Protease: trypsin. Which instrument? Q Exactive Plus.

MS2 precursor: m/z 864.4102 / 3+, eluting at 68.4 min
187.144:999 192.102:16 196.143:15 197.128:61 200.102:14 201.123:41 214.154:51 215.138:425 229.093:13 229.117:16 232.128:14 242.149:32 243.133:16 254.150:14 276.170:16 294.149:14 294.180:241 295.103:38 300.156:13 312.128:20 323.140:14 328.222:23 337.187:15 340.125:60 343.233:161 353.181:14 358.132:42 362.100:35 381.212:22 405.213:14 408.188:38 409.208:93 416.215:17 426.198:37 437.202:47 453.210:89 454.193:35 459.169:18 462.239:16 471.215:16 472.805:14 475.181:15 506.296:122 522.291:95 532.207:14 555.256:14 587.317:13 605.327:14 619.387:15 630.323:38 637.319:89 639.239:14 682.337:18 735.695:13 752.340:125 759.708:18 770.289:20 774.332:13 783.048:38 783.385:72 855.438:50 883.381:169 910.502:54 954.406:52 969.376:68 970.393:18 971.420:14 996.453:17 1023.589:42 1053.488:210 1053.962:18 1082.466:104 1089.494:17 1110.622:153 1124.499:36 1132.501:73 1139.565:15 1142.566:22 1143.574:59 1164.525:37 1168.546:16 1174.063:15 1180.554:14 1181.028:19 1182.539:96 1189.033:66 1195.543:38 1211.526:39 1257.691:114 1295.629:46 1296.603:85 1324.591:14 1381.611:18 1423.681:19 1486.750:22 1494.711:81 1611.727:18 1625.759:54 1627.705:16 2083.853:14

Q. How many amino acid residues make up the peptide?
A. 23 residues long.

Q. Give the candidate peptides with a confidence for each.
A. TILSANNDHMAQIEGLMDDIDFK
Confidence in the match: almost certain, 99%

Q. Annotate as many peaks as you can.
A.
  187.144 a2
  215.138 b2
  294.180 y2
  1053.488 y9
  883.381 y7
  752.340 y6
  1182.539 y10
  522.291 y4
  409.208 y3
  637.319 y5
  1296.603 b12
  1494.711 y13
  1132.501 y20²⁺
  1189.033 y21²⁺
  197.128 b2-H2O
  1625.759 y14
  214.154 internal-QI-CO
  1295.629 y11
  201.123 internal-LS
  1164.525 y10-H2O
  362.100 internal-MDD
  242.149 internal-QI
  328.222 b3
  1423.681 y12
  459.169 internal-DDID
  996.453 y8
  1168.546 b11
  243.133 internal-IE
  276.170 y2-H2O
  229.117 internal-DI
  475.181 internal-LMDD
  200.102 internal-AQ
  300.156 internal-IEG
  229.093 internal-NN